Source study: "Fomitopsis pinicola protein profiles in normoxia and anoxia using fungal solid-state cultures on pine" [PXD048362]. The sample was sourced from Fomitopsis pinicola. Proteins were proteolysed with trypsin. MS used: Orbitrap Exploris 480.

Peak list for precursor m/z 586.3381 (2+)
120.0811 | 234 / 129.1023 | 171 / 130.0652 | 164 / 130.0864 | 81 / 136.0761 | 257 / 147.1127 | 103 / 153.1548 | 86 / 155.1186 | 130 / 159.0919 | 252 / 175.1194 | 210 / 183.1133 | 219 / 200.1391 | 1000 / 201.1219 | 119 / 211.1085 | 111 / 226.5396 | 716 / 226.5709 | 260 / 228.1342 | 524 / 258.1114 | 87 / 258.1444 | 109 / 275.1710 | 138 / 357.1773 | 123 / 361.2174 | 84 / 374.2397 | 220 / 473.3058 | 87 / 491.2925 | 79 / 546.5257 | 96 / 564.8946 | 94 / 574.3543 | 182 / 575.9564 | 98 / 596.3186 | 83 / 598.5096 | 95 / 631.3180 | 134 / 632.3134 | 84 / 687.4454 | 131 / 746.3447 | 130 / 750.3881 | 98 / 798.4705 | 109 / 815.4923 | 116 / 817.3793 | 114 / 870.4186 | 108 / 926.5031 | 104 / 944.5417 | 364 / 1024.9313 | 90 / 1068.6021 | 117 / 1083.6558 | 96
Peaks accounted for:
y1-H2O+: 129.10
y1-NH3+: 130.09
y1+: 147.11
TV-H2O internal: 183.11
a2+: 200.14
TV internal: 201.12
b2-NH3+: 211.11
b2+: 228.13
y2-NH3+: 258.14
y2+: 275.17
b3+: 357.18
y3+: 374.24
y4+: 473.31
y5+: 574.35
y6+: 687.45
y7-NH3+: 798.47
y7+: 815.49
y8+: 944.54
Likeliest peptide: NLEQLTVVQK
Match probability: 0.99
PTMs: none | Formula: C51H90N14O17 | Theoretical neutral mass: 1170.6608 Da | Precursor neutral mass: 1170.662 Da